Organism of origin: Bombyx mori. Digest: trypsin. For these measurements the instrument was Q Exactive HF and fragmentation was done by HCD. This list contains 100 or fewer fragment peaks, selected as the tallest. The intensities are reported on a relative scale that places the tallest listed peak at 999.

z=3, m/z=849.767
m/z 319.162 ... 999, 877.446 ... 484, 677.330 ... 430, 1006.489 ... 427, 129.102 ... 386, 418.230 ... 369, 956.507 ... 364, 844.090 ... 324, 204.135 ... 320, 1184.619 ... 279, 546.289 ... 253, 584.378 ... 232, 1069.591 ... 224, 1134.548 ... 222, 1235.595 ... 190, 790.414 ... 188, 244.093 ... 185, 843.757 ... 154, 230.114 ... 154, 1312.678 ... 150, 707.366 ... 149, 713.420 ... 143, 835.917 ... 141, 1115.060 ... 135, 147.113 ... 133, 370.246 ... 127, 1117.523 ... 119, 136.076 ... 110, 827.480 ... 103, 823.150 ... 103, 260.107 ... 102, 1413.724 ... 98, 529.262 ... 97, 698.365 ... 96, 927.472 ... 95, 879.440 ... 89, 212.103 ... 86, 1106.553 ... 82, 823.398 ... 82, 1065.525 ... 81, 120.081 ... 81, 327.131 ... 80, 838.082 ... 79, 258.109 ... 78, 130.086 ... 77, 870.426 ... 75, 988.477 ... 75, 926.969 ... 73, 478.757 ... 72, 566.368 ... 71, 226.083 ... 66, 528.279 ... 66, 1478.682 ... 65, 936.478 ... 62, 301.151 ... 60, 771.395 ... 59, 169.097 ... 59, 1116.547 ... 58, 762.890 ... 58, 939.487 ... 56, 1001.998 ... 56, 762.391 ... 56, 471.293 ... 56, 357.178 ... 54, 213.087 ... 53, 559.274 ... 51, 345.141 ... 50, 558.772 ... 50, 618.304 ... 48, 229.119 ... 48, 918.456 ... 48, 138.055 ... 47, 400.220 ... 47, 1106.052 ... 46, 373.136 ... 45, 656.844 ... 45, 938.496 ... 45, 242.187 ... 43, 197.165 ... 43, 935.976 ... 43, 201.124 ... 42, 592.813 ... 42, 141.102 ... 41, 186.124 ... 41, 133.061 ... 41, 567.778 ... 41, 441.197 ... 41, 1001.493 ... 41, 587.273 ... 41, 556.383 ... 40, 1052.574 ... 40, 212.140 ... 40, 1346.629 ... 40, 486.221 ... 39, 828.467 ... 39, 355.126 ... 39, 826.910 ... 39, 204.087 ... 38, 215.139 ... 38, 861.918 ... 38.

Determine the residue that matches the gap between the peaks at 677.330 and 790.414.
The match is leucine or isoleucine (L/I): gap 113.084, residue mass 113.084.

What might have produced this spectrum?
KIQTIENELDQTQESLMQVN[Deamidated]GK
Posterior probability: 99%

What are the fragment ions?
147.113 -> y1, 204.135 -> y2, 319.162 -> y3, 418.230 -> y4, 546.289 -> y5, 677.330 -> y6, 790.414 -> y7, 877.446 -> y8, 1006.489 -> y9, 1134.548 -> y10, 567.778 -> y10^2, 1235.595 -> y11, 618.304 -> y11^2, 1478.682 -> y13, 242.187 -> b2, 370.246 -> b3, 471.293 -> b4, 584.378 -> b5, 713.420 -> b6, 956.507 -> b8, 478.757 -> b8^2, 1069.591 -> b9, 1184.619 -> b10, 592.813 -> b10^2, 1312.678 -> b11, 656.844 -> b11^2, 1413.724 -> b12, 707.366 -> b12^2, 771.395 -> b13^2, 835.917 -> b14^2, 879.440 -> b15^2, 935.976 -> b16^2, 1001.493 -> b17^2, 1065.525 -> b18^2, 1115.060 -> b19^2, 129.102 -> y1-H2O, 130.086 -> y1-NH3, 186.124 -> y2-H2O, 301.151 -> y3-H2O, 400.220 -> y4-H2O, 529.262 -> y5-NH3, 988.477 -> y9-H2O, 1116.547 -> y10-H2O, 1117.523 -> y10-NH3, 558.772 -> y10-H2O^2, 1346.629 -> y12-NH3, 566.368 -> b5-H2O, 938.496 -> b8-H2O, 939.487 -> b8-NH3, 1052.574 -> b9-NH3, 698.365 -> b12-H2O^2, 762.391 -> b13-H2O^2, 826.910 -> b14-H2O^2, 870.426 -> b15-H2O^2, 926.969 -> b16-H2O^2, 1106.052 -> b19-H2O^2, 1106.553 -> b19-NH3^2, 556.383 -> a5, 843.757 -> precursor-H2O^3, 844.090 -> precursor-NH3^3, 201.124 -> int SL, 212.103 -> int QT-H2O, 215.139 -> int TI, 226.083 -> int EN-H2O, 229.119 -> int LD, 230.114 -> int QT, 244.093 -> int EN, 258.109 -> int QE, 260.107 -> int MQ, 327.131 -> int DQT-H2O, 345.141 -> int DQT, 355.126 -> int ENE-H2O, 357.178 -> int IEN, 373.136 -> int ENE, 486.221 -> int IENE, 559.274 -> y10-H2O^2 iso1, 762.890 -> b13-H2O^2 iso1, 927.472 -> b16-H2O^2 iso1, 936.478 -> b16^2 iso1, 1001.998 -> b17^2 iso1

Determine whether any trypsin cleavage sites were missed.
1, namely after K1.

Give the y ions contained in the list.
y1, y2, y3, y4, y5, y6, y7, y8, y9, y10, y11 and y13.

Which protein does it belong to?
Tropomyosin-2 (Q1HPQ0), residues 49 to 70; number of other genes with the same peptide: 1.